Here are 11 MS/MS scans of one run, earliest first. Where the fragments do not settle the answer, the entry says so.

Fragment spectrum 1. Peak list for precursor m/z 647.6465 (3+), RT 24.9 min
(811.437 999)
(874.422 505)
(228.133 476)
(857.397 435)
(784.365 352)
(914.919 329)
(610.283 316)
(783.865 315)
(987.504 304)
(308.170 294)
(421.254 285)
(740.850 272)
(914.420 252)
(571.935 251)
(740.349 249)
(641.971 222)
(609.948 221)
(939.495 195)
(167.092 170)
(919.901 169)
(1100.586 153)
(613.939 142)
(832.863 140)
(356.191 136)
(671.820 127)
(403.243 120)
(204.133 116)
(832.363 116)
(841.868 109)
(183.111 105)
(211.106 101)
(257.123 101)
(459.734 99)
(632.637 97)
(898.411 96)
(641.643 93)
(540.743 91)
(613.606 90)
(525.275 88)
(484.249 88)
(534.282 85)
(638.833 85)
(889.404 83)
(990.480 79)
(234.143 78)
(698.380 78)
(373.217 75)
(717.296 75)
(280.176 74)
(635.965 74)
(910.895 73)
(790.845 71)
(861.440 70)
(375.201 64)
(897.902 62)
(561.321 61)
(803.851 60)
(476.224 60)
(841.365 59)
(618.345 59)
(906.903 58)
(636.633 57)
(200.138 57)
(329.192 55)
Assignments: nothing assigned
Ranked matches: unknown
Precursor neutral mass: 1939.918 Da

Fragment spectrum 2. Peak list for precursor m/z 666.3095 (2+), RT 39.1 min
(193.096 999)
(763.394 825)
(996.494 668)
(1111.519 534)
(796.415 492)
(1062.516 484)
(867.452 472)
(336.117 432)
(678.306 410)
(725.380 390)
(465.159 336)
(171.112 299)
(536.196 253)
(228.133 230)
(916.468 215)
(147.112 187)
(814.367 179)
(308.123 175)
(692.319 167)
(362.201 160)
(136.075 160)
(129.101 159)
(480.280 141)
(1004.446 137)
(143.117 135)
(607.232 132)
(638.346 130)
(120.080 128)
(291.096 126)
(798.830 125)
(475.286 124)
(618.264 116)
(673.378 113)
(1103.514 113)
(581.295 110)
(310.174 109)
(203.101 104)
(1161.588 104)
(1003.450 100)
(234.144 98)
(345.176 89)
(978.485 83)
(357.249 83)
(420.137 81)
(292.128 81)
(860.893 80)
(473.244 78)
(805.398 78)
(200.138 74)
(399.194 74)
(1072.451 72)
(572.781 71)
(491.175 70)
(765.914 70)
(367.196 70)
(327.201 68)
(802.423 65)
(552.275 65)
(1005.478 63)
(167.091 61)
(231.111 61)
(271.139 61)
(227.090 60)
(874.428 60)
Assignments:
147.11: y1 +K
234.14: y2 +S
362.20: y3 +Q
475.29: y4 +I
638.35: y5 +Y
725.38: y6 +S
796.42: y7 +A
867.45: y8 +A
996.49: y9 +E
1111.52: y10 +D
336.12: b2 +[Carbamidomethyl]-YD
465.16: b3 +E
536.20: b4 +A
607.23: b5 +A
129.10: y1-H2O
345.18: y3-NH3
978.49: y9-H2O
193.10: a1
308.12: a2
136.08: immonium Y
Ranked matches:
* [Carbamidomethyl]-YDEAASYIQSK (0.85)
* anything else (0.15)
Chemical formula: C58H86N14O22
Theoretical neutral mass: 1330.6041 Da
Species: Homo sapiens
Precursor neutral mass: 1330.604 Da

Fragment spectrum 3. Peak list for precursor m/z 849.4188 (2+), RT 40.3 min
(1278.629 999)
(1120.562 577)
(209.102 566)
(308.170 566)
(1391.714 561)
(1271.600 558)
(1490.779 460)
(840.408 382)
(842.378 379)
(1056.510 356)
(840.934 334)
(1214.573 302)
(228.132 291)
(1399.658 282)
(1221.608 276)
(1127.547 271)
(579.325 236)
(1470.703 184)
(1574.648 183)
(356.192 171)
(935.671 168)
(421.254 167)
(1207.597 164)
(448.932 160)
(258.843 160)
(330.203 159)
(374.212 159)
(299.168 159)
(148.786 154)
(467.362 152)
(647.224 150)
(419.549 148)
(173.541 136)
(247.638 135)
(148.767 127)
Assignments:
374.21: y4
842.38: y8
1056.51: y10 +TL
1127.55: y11 +A
1214.57: y12 +S
1271.60: y13 +G
1399.66: y15 +GA
1470.70: y16 +A
228.13: b2 +AK[Formyl]
299.17: b3 +A
356.19: b4 +G
1207.60: y13-CH4SO
840.41: p-H2O++
Ranked matches:
* AK[Formyl]AGAGSATLSM[Oxidation]AYAGAR (0.75)
* [Formyl]-AKAGAGSATLSM[Oxidation]AYAGAR (0.15)
The site of the modification is ambiguous.
Species: Homo sapiens
Precursor neutral mass: 1696.823 Da

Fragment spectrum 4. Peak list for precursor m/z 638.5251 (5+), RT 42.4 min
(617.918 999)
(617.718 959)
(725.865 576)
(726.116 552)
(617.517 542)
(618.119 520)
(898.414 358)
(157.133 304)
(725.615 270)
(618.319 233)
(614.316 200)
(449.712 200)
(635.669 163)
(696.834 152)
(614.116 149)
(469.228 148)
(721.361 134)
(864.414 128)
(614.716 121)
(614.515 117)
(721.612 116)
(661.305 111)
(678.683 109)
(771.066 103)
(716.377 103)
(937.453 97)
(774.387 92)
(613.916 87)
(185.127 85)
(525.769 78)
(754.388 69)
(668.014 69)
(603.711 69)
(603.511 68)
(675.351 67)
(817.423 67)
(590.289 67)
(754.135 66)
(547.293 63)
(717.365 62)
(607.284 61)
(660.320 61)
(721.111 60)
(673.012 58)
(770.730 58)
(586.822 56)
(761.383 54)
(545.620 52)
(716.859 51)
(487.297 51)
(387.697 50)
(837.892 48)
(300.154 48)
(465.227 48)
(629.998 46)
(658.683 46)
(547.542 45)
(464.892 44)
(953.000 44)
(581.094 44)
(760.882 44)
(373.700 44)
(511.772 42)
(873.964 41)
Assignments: nothing assigned
Ranked matches: unknown
Precursor neutral mass: 3187.589 Da

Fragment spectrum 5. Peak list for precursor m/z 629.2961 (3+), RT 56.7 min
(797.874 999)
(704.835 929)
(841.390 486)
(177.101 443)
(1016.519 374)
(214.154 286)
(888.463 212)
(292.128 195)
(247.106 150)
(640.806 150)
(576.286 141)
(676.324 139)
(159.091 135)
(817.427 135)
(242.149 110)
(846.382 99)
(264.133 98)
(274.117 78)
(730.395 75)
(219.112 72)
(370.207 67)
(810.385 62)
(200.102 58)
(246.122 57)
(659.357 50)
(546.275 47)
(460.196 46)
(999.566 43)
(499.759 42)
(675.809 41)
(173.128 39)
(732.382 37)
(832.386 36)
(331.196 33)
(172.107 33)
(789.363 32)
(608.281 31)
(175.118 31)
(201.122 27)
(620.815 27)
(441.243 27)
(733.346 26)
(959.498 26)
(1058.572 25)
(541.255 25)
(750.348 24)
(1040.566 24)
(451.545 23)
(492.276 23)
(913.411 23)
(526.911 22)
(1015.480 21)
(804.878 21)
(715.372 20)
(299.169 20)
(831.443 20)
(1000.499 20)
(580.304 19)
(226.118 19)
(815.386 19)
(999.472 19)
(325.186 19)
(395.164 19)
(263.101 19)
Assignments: nothing assigned
Ranked matches: unknown
Precursor neutral mass: 1884.866 Da

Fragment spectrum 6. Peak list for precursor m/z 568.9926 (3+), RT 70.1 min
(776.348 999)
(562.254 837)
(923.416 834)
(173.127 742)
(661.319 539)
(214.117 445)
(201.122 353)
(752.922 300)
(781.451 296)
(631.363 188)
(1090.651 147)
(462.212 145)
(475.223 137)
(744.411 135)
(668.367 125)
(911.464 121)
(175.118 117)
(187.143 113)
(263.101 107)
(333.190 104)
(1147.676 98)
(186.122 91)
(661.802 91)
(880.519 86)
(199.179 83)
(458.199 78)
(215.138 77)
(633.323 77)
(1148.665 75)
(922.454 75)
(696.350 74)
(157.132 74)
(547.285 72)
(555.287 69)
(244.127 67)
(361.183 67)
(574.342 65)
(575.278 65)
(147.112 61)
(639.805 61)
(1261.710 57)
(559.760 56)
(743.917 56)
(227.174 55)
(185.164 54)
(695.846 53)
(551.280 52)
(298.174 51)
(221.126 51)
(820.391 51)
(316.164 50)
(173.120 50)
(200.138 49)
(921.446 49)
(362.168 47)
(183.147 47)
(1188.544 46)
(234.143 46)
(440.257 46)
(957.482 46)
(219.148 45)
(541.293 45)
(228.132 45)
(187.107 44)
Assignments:
147.11: y1 +K
440.26: y3 +H[Carbamidomethyl]V
555.29: y4 +D
668.37: y5 +L
781.45: y6 +I
880.52: y7 +V
1090.65: y9 +PL
1147.68: y10 +G
574.34: y10++
1261.71: y11 +N
631.36: y11++
752.92: y14++ +SGV
201.12: b2 +TV
743.92: y14-H2O++
744.41: y14-NH3++
173.13: a2
244.13: internal VSG
Ranked matches:
* TVSGVNGPLVILDH[Carbamidomethyl]VK (0.60)
* TVSGVNGPLVILDHVK[Carbamidomethyl] (0.10)
* anything else (0.30)
The site of the modification is ambiguous.
Precursor neutral mass: 1703.956 Da

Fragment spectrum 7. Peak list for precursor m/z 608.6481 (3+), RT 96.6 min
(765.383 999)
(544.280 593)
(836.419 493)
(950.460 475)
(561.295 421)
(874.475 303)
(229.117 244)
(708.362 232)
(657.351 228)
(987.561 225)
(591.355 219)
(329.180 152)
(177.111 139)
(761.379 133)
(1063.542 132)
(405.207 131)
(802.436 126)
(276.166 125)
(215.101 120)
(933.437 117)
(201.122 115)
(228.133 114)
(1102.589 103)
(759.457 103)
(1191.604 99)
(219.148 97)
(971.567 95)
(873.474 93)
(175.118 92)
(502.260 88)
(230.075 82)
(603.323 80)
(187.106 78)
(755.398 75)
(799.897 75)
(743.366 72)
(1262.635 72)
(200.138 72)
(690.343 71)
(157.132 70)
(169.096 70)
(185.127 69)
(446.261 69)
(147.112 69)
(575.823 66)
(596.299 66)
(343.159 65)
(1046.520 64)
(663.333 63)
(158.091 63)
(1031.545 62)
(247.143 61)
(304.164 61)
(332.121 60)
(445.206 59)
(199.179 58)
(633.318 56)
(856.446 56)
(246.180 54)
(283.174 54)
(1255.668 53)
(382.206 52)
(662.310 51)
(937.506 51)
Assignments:
175.12: y1 +R
276.17: y2 +T
405.21: y3 +E
561.30: y4 +K[Formyl]
708.36: y5 +F
765.38: y6 +G
836.42: y7 +A
950.46: y8 +N
1063.54: y9 +L
1191.60: y11 +GA
596.30: y11++
1262.64: y12 +A
215.10: b2 +VD
633.32: b6
690.34: b7 +G
761.38: b8 +A
158.09: y1-NH3
933.44: y8-NH3
1046.52: y9-NH3
743.37: b8-H2O
856.45: b9-H2O
187.11: a2
157.13: internal LA-CO
185.13: internal LA
200.14: internal LN-CO
201.12: internal SL
228.13: internal LN
304.16: internal FK[Formyl]
329.18: internal SLAG
Ranked matches:
* VDFSLAGALNAGFK[Formyl]ETR (0.90)
Chemical formula: C81H126N22O26
Theoretical neutral mass: 1822.9214 Da
Species: Homo sapiens
Precursor neutral mass: 1822.922 Da

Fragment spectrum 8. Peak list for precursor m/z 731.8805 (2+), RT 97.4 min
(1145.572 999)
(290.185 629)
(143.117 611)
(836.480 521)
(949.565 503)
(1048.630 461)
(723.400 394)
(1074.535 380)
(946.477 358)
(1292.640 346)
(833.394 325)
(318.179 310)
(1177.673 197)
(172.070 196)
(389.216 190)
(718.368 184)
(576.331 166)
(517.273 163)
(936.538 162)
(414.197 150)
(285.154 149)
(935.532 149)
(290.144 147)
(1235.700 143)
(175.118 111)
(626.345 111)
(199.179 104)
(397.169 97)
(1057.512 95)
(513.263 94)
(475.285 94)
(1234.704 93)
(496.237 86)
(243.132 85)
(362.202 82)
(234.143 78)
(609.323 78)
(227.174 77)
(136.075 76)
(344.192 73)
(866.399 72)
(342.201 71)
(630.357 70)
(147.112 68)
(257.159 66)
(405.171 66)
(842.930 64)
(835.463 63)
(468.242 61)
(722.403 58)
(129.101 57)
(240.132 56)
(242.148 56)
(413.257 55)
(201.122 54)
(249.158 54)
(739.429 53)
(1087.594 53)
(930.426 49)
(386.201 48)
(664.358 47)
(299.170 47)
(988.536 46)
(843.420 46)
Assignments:
175.12: y1 +R
290.14: y2 +D
405.17: y3 +D
718.37: y6 +SII
833.39: y7 +D
946.48: y8 +L
1074.54: y9 +Q
1145.57: y10 +A
1292.64: y11 +F
318.18: b2 +[Carbamidomethyl]-IF
389.22: b3 +A
517.27: b4 +Q
630.36: b5 +L
1057.51: y9-NH3
143.12: a1
290.19: a2
199.18: internal II-CO
201.12: internal SI
227.17: internal II
242.15: internal QL
342.20: internal IID
Ranked matches:
* [Carbamidomethyl]-IFAQLDSIIDDR (0.85)
* anything else (0.15)
Chemical formula: C64H103N17O22
Theoretical neutral mass: 1461.7464 Da
Species: Homo sapiens
Precursor neutral mass: 1461.746 Da

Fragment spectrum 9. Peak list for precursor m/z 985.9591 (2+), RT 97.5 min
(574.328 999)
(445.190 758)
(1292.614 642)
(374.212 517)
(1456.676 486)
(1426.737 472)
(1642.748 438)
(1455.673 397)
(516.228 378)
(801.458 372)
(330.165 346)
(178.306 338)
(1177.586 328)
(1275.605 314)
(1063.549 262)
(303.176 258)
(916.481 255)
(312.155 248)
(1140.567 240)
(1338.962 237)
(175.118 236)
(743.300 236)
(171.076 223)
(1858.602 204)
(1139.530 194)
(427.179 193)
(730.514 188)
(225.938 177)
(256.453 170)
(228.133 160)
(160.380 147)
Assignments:
175.12: y1 +R
303.18: y2 +Q
374.21: y3 +A
574.33: y5 +SL
801.46: y7 +NI
916.48: y8 +D
1063.55: y9 +F
1177.59: y10 +N
1292.61: y11 +D
1455.67: y12 +Y
330.17: b3 +[Formyl]-TSI
445.19: b4 +D
516.23: b5 +A
312.16: b3-H2O
427.18: b4-H2O
228.13: internal NI
1456.68: y12 isotope
Ranked matches:
* [Formyl]-TSIDAYDNFDNISLAQR (0.80)
* anything else (0.20)
Precursor neutral mass: 1969.904 Da

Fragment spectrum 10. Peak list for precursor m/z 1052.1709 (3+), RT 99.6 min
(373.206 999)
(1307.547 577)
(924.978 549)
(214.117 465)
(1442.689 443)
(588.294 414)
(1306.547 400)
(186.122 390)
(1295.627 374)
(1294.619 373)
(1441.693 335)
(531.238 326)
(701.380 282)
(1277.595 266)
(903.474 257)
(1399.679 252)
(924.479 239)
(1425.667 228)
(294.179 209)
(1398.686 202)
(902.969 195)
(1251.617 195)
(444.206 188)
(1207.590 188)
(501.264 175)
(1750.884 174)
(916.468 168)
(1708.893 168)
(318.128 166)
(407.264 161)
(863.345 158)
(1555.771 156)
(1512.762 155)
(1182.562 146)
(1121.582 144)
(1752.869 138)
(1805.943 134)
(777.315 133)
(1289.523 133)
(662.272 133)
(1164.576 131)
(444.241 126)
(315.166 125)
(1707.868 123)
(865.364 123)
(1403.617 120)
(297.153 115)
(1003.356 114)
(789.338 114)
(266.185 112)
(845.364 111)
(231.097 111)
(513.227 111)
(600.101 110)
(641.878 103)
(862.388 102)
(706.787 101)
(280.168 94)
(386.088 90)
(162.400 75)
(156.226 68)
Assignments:
373.21: y3 +PEK
444.24: y4 +A
501.26: y5 +G
588.29: y6 +S
701.38: y7 +I
214.12: b2 +NV
315.17: b3 +T
444.21: b4 +E
531.24: b5 +S
862.39: b8 +PSF
297.15: b3-H2O
513.23: b5-H2O
845.36: b8-NH3
1289.52: b13-H2O
186.12: a2
294.18: internal PPV
318.13: internal TES
407.26: internal PPVL
Ranked matches:
* NVTESPSFSAGDN[Deamidated]PPVLFSSDFRISGAPEK isolated at M+1 (0.85)
* NVTESPSFSAGDNPPVLFSSDFRISGAPEK isolated at M+2 (0.05)
The 1 Da shift has two readings: isotope or deamidation.
Chemical formula: C139H209N35O49
Theoretical neutral mass: 3152.4938 Da
Species: Homo sapiens
Precursor neutral mass: 3153.491 Da (M+1 peak)

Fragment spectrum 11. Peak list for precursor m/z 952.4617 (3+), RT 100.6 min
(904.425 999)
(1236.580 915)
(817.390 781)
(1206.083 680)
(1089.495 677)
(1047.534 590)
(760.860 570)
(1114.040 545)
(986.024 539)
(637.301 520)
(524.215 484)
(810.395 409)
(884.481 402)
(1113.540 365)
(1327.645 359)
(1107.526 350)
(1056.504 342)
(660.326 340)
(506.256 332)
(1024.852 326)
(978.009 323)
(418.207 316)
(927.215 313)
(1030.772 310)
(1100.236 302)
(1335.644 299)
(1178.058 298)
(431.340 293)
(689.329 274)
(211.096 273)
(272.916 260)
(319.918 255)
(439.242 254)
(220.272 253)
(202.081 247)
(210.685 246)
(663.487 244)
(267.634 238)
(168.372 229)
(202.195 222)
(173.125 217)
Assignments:
689.33: y6
817.39: y8 +GA
904.43: y9 +S
1089.50: y11 +GQ
1236.58: y12 +F
1335.64: y13 +V
1056.50: y19++
1327.65: y24++
202.08: b2 +[Carbamidomethyl]-SG
1047.53: b9
760.86: b13++
810.40: b14++ +V
Ranked matches:
* [Carbamidomethyl]-SGPFGQIFRPDNFVFGQSGAGNNWAK (0.30)
* anything else (0.70)
Precursor neutral mass: 2854.363 Da

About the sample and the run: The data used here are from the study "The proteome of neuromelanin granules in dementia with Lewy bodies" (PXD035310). The origin of the sample is Homo sapiens. The protease used was trypsin. Data were collected with HCD fragmentation on Orbitrap Fusion Lumos.